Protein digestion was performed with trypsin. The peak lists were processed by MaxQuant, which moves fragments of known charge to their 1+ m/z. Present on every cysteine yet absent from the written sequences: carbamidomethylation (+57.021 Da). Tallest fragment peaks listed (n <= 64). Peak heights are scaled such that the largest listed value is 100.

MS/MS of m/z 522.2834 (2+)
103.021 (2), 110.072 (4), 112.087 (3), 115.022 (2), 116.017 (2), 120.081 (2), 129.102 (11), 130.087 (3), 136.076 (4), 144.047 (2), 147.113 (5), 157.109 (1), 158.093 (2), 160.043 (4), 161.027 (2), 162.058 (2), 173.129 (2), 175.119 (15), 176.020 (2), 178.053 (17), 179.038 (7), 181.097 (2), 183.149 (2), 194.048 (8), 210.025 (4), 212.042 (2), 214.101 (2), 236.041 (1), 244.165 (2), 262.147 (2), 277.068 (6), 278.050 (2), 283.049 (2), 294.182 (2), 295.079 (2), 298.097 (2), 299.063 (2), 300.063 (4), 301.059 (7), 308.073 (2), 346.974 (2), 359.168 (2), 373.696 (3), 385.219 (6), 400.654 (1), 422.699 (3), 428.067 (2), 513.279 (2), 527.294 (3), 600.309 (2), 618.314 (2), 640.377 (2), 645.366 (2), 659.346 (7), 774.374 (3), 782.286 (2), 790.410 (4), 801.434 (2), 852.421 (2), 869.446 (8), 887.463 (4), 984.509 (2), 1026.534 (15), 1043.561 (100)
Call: RIDAALNDR
Match confidence: almost certain
Mods: none
Elemental formula: C42H74N16O15
Precursor error: +0.3 ppm
Matched intensity: 48%
Measured neutral mass: 1042.552 Da
Order not shown by the fragments: N7-D8
Peak labels: 112.087 Imm-R-NH3, 157.109 y(1)-H2O, 158.093 y(1)-NH3, 175.119 y(1), 385.219 b(3), 513.279 precursor-H2O^2, 527.294 b(5), 640.377 b(6), 659.346 y(6), 774.374 y(7), 852.421 b(8)-NH3, 869.446 b(8), 887.463 y(8), 1043.561 precursor